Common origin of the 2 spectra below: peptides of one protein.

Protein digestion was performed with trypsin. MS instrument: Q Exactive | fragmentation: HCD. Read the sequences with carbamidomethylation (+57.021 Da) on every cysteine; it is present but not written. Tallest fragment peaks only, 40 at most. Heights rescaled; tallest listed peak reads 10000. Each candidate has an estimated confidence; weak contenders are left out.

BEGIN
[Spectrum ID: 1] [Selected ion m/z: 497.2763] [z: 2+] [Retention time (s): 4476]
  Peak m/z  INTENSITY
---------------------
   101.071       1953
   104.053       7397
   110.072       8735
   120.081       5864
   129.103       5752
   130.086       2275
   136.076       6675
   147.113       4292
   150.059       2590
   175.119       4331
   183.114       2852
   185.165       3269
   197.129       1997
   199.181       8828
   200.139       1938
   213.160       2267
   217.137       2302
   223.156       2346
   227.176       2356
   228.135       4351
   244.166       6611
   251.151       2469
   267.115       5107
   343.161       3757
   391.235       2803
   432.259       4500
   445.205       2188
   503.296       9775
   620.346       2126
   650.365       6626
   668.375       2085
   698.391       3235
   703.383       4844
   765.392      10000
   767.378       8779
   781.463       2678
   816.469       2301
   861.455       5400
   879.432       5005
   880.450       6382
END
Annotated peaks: 147.113 is y1; 244.166 is y2; 391.235 is y3; 620.346 is y5; 767.378 is y6; 227.176 is b2; 129.103 is y1-18; 130.086 is y1-17; 703.383 is y6-64; 816.469 is y7-64; 199.181 is a2; 101.071 is immonium Q; 104.053 is immonium M; 120.081 is immonium F
Peptide: ILM(ox)QTFPK
Confidence in the match: very high
Other candidates: none in contention

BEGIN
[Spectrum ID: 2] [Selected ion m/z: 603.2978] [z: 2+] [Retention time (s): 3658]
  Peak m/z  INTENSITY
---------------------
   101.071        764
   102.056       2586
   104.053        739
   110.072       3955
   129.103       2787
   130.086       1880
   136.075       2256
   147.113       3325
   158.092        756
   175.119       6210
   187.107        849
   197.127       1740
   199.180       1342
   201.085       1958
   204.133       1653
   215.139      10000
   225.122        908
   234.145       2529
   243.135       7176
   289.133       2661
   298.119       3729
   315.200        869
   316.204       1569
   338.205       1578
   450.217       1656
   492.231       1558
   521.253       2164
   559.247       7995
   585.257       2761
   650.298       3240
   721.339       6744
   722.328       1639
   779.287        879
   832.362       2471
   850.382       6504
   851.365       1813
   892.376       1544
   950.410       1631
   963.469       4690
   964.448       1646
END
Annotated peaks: 147.113 is y1; 234.145 is y2; 450.217 is y4; 521.253 is y5; 650.298 is y6; 721.339 is y7; 850.382 is y8; 963.469 is y9; 243.135 is b2; 129.103 is y1-18; 130.086 is y1-17; 832.362 is y8-18; 225.122 is b2-18; 338.205 is b3-18; 102.056 is a1; 215.139 is a2
Peptide: ELLEAEASESK
Confidence in the match: very high
Other candidates: none in contention

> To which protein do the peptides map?
Nucleolar complex protein 3 homolog (NOC3L, A0A8V0Z576, Gallus gallus).

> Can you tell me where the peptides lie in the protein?
ELLEAEASESK (472-482), ILMQTFPK (649-656).

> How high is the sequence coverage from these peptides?
Coverage by residue: 19 of 795 (2%).